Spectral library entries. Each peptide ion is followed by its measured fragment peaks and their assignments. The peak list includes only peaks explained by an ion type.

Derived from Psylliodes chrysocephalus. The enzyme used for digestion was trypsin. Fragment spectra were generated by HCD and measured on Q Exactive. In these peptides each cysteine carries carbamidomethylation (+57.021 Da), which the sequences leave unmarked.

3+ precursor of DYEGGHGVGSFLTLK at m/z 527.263
110.072	10	imm(H)
120.081	10	imm(F)
129.102	10	y1-H2O
130.086	6	y1-NH3
136.076	23	imm(Y)
147.113	14	y1
195.088	2	int GH
251.103	100	a2
260.197	8	y2
261.087	3	b2-H2O
261.158	2	int FL
279.097	10	b2
293.113	1	int YE
309.130	3	int GGHG
343.234	2	y3-H2O
351.177	2	int GHGV
361.244	7	y3
381.152	3	int EGGH
474.331	3	y4
529.803	9	y10²⁺
558.314	2	y11²⁺
577.818	4	y12-H2O²⁺
586.825	14	y12²⁺
621.397	2	y5
642.341	20	y13-H2O²⁺
651.346	18	y13²⁺
732.882	2	y14²⁺
765.453	10	y7
864.518	3	y8
921.542	12	y9
Match confidence: almost certain

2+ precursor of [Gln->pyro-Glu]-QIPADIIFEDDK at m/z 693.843
101.071	5	imm(Q)
102.055	4	imm(E)
120.081	17	imm(F)
129.102	11	y1-H2O
130.086	5	y1-NH3
141.102	21	int PA-CO
147.113	11	y1
169.097	23	int PA
197.129	14	a2
199.180	10	int II-CO
201.123	7	int DI-CO
207.113	5	b2-H2O
225.122	1	b2
227.175	7	int II
229.118	7	int DI
233.164	5	int IF-CO
244.131	2	y2-H2O
261.159	3	int IF
262.140	24	y2
277.117	2	int FE
284.124	100	int PAD
300.155	5	int ADI
322.176	7	b3
342.203	2	int DII
377.167	13	y3
393.212	2	b4
397.207	20	int IPAD
488.200	2	y4-H2O
506.207	15	y4
508.241	14	b5
510.290	8	int PADII
572.773	2	y10-H2O²⁺
581.785	41	y10²⁺
621.324	5	b6
635.265	1	y5-H2O
653.277	42	y5
766.360	43	y6
879.443	15	y7
994.472	27	y8
1065.509	22	y9
Match confidence: almost certain

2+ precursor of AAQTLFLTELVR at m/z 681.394
101.071	33	imm(Q)
102.055	3	imm(E)
115.087	13	a2
120.081	41	imm(F)
143.081	20	b2
175.119	19	y1
187.144	4	int TL-CO
197.128	3	int TL-H2O
200.103	9	int AQ
202.118	2	int QT-CO
212.103	13	int QT-H2O
215.139	7	int TL
230.113	9	int QT
233.165	36	int LF-CO
243.144	3	a3
261.159	18	int LF
271.140	20	b3
274.187	6	y2
283.140	7	int AQT-H2O
301.151	4	int AQT
325.187	5	int QTL-H2O
343.197	3	int QTL
344.194	7	a4
354.177	26	b4-H2O
362.207	7	int TLF
372.188	19	b4
387.271	10	y3
439.265	5	y7²⁺
457.277	6	a5
467.261	14	b5-H2O
485.271	5	b5
516.314	11	y4
601.350	13	y10-H2O²⁺
617.362	34	y5
730.445	41	y6
877.514	100	y7
990.598	32	y8
1091.647	37	y9
1202.677	3	y10-NH3
1219.694	3	y10
Match confidence: almost certain

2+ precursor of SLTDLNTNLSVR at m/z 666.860
173.128	100	a2
175.119	15	y1
187.145	4	int LT-CO
189.087	3	int TD-CO
197.129	6	int LT-H2O
200.139	3	int LN-CO
201.123	65	b2
215.139	6	int LT
217.082	17	int TD
228.134	5	int LN
229.118	3	int DL
274.188	5	y2
284.160	5	b3-H2O
302.171	11	b3
312.154	3	int LTD-H2O
330.166	7	int LTD
361.220	18	y3
399.187	13	b4-H2O
417.198	14	b4
450.254	5	y8-NH3²⁺
474.305	8	y4
502.285	4	a5
512.271	4	b5-H2O
530.279	4	b5
557.796	5	y10-H2O²⁺
558.288	5	y10-NH3²⁺
588.346	16	y5
657.855	9	p-H2O²⁺
689.397	26	y6
785.431	5	y7-H2O
786.417	10	y7-NH3
803.437	56	y7
899.495	3	y8-NH3
916.520	26	y8
1014.516	3	y9-NH3
1031.549	29	y9
1115.570	4	y10-NH3
1132.594	40	y10
Match confidence: almost certain

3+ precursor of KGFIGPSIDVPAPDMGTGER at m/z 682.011
169.097	26	b2-NH3
173.129	8	int SI-CO
175.119	9	y1
185.092	5	int PS
186.124	4	b2
201.124	15	int SI
213.087	15	int PD
229.118	17	int ID
361.184	3	y3
413.202	5	int PSID
431.690	83	y8²⁺
446.276	18	b4
458.255	7	b9²⁺
462.231	4	y4
467.208	6	y9²⁺
503.300	6	b5
515.734	25	y10²⁺
519.253	17	y5
556.312	4	b11²⁺
565.273	4	y11²⁺
650.293	35	y6
669.367	4	b7-H2O
687.384	12	b7
765.319	19	y7
800.471	8	b8
862.373	100	y8
915.495	78	b9
933.406	19	y9
986.570	9	a10
996.548	5	b10-H2O
1014.562	57	b10
1030.462	73	y10
1182.655	13	b12
Match confidence: almost certain